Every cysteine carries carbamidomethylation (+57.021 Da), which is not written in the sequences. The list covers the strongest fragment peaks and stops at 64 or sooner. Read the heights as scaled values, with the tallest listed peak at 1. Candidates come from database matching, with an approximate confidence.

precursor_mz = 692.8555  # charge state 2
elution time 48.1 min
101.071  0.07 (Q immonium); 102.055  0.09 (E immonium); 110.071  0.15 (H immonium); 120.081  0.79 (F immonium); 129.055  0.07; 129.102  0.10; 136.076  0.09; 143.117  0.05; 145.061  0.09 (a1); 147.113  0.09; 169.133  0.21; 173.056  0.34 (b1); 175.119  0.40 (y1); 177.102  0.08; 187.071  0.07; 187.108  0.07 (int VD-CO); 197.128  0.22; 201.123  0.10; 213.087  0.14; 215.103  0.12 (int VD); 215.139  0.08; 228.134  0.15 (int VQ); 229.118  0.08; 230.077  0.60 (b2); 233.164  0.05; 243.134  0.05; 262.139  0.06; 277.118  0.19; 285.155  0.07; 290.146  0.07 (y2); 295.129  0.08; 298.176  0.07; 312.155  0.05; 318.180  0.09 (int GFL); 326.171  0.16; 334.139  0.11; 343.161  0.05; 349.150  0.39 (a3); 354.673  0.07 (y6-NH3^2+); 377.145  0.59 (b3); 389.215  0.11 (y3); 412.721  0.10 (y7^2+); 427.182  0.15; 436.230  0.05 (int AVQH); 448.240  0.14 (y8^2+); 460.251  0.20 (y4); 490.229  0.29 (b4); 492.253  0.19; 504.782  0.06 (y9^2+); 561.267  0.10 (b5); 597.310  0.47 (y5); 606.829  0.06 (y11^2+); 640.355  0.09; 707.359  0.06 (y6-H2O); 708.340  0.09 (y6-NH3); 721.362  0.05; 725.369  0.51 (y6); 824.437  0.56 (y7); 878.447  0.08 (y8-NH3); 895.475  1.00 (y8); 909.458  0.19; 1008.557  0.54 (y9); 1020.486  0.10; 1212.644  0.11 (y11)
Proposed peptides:
* [Carbamyl]-EGFLAVQHAVDR | 0.99
PTMs: carbamylation on the N-terminus
Theoretical neutral mass: 1383.6895 Da
Error: +5.0 ppm
Intensity explained: 74%
Cleavages seen: 11 of 11
Source protein: Phospholipid-transporting ATPase ABCA3 (ABCA3, Q99758)
Location: 209-220
Precursor neutral mass: 1383.696 Da
Order taken from the database: none

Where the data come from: Sample species: Homo sapiens. Protein digestion was performed with trypsin. Which fragmentation method? HCD.